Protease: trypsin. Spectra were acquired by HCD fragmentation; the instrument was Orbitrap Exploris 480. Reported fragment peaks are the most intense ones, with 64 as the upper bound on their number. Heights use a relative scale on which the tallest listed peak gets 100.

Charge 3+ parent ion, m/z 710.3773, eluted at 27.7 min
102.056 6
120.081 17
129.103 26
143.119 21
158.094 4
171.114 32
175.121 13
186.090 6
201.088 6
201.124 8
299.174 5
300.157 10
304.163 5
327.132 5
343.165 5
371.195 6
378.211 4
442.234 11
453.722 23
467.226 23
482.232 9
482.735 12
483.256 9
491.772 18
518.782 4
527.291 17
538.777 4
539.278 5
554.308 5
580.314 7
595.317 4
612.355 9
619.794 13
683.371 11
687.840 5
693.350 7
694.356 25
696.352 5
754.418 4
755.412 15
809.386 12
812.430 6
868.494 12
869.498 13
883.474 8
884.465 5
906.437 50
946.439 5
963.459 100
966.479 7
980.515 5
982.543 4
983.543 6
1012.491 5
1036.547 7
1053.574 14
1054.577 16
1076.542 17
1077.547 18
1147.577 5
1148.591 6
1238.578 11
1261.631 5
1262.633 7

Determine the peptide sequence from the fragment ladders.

The precursor sits at m/z 710.3773 with charge 3+, so the neutral mass is 2128.110 Da.

y-ion ladder, read starting at the C-terminus, from H2O plus a proton (19.018):
y1 175.121: +156.103 = R
y2 304.163: +129.042 = E
y3 467.226: +163.063 = Y
y4 580.314: +113.088 = L/I
y5 694.356: +114.042 = N
y6 809.386: +115.030 = D
y7 906.437: +97.051 = P
y8 963.459: +57.022 = G
y9 1076.542: +113.083 = L/I
y10 1147.577: +71.035 = A
y11 1261.631: +114.054 = N
From the last y ion to the intact peptide (MH+): 867.49 = a gap that this step does not resolve

Reading the b ions from the N-terminus, with a proton (1.007) as the start:
b2 171.114: +170.107 = a gap that could be A + V, or G + L/I
b3 300.157: +129.043 = E
b4 371.195: +71.038 = A
b5 442.234: +71.039 = A
b(n) 755.412: +313.178 = a gap that this step does not resolve
b(n) 868.494: +113.082 = L/I
b(n) 982.543: +114.049 = N
b(n) 1053.574: +71.031 = A

Together the steps give [gap 170.107]EAA[gap 313.178]LNALGPDNLYER, with each open stretch written as its mass. L is written for L/I.

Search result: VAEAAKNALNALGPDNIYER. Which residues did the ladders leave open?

170.107 = VA (calculated 170.106)
313.178 = KNA (calculated 313.175)
Total: 2128.091 Da calculated, 2128.110 Da from the precursor.

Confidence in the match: very high, 99%
Interpreted peaks: 175.12 = y1, 304.16 = y2, 467.23 = y3, 580.31 = y4, 694.36 = y5, 809.39 = y6, 906.44 = y7, 453.72 = y7^2, 963.46 = y8, 482.23 = y8^2, 1076.54 = y9, 538.78 = y9^2, 1147.58 = y10, 1261.63 = y11, 171.11 = b2, 300.16 = b3, 371.20 = b4, 442.23 = b5, 755.41 = b8, 378.21 = b8^2, 868.49 = b9, 982.54 = b10, 491.77 = b10^2, 1053.57 = b11, 527.29 = b11^2, 158.09 = y1-NH3, 946.44 = y8-NH3, 483.26 = b10-NH3^2, 1036.55 = b11-NH3, 518.78 = b11-NH3^2, 143.12 = a2, 186.09 = NA internal, 201.09 = AE internal, 299.17 = NAL internal, 327.13 = PDN internal, 343.17 = DNI internal, 102.06 = immonium E, 539.28 = y9^2 isotope, 1054.58 = b11 isotope, 1077.55 = y9 isotope, 1262.63 = y11 isotope